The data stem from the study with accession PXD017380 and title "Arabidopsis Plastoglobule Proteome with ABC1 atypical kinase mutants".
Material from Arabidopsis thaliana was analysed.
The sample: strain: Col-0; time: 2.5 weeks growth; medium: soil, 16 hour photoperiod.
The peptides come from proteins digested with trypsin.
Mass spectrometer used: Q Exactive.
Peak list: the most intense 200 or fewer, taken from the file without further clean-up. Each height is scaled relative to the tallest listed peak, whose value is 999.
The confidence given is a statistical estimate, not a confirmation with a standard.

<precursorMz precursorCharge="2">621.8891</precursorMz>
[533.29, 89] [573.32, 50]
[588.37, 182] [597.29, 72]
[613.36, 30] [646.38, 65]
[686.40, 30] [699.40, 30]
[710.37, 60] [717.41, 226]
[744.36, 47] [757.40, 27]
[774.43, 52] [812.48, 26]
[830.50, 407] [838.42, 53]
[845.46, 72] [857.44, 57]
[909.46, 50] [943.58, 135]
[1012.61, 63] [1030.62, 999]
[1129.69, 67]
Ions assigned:
y6: 588.37
y7-H2O: 699.40
y7: 717.41
y8-H2O: 812.48
y8: 830.50
y9: 943.58
y10-H2O: 1012.61
y10: 1030.62
y11: 1129.69
First choice: LVSILEGLLGTK
Posterior probability: 0.99
Next best: n/a
PTMs: none
Calculated monoisotopic mass: 1241.7595 Da
Mass error: +3.3 ppm
Intensity explained: 74%
Species: Arabidopsis thaliana
Precursor neutral mass: 1241.764 Da
Order not shown by the fragments: G7-K12
Looks chimeric with: TEQQVSALVAQIFQM(ox)R (3+), giving y4 597.29, b7 744.36, y6 838.42, b8 857.44, y7 909.46